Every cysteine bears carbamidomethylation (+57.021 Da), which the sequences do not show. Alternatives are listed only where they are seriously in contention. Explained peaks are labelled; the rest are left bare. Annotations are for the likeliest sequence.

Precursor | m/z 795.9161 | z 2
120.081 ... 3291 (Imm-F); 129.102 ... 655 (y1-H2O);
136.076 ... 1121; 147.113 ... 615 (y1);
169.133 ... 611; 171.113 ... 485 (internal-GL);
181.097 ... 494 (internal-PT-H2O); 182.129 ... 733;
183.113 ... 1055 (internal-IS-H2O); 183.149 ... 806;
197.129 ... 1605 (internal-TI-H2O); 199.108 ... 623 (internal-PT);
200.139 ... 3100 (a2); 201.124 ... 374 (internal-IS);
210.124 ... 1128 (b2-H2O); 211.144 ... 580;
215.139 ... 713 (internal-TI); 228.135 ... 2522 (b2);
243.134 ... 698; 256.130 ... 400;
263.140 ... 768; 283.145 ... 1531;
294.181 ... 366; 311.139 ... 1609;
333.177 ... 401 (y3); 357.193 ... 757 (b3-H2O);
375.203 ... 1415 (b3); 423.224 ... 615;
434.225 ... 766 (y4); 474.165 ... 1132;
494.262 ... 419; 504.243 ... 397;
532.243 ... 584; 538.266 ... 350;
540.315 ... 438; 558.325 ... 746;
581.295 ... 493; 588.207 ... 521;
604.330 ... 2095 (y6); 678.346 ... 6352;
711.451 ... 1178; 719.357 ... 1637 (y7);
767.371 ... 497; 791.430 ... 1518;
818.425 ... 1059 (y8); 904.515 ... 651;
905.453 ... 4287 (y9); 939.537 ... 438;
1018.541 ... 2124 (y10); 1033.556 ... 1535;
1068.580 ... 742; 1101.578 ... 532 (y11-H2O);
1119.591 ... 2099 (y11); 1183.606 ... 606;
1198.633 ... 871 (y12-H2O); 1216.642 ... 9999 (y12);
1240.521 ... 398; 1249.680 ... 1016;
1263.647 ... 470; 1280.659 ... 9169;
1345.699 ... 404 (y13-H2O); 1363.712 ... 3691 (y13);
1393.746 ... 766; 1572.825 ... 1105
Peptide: QVFPTISVDGLTGEK
Confidence: highly likely
Next best: none close
PTMs: none | Formula: C71H115N17O24 | Error: -7.8 ppm | Explained intensity: 54% | Termini: one end was not made by the enzyme | Residues whose order the peaks leave open: Q1-V2, G10-L11, G13-E14

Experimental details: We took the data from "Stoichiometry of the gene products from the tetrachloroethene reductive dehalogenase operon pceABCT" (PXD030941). The digest was prepared with trypsin. Data were collected on Orbitrap Exploris 480.